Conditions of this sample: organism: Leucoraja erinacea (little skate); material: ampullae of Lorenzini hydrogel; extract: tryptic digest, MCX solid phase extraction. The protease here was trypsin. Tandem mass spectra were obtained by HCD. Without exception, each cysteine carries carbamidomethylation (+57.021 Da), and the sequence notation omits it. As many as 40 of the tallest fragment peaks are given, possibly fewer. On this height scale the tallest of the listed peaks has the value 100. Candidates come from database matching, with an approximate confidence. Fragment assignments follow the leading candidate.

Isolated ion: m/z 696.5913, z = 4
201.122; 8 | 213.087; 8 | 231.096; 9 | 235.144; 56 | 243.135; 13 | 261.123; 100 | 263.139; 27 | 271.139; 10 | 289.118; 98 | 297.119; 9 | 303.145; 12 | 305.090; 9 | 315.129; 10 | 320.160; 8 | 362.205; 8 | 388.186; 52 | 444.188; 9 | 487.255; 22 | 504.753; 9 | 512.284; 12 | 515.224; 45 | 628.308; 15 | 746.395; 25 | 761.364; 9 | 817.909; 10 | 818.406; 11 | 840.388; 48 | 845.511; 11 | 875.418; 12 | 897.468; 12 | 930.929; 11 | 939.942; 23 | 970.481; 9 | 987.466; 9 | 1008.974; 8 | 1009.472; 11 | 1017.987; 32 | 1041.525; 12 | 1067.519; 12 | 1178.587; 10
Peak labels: 512.284 is y4, 746.395 is y6 +PH, 970.481 is y8 +SH, 1041.525 is y9 +A, 1178.587 is y10 +H, 761.364 is y13++ +DDL, 817.909 is y14++ +L, 875.418 is y15++ +D, 939.942 is y16++ +E, 1017.987 is y18++ +GV, 1067.519 is y19++ +V, 289.118 is b2 +(+26.02)-DF, 388.186 is b3 +V, 487.255 is b4 +V, 930.929 is y16-H2O++, 1008.974 is y18-H2O++, 1009.472 is y18-NH3++, 261.123 is a2, 235.144 is int. VY-CO, 263.139 is int. VY, 320.160 is int. YVG, 818.406 is y14++ M+1
Matches:
#1 (+26.02)-DFVVYVGVEDLDDLHASHPHHVEK	75%
#2 none of these	25%
Precursor neutral mass: 2782.336 Da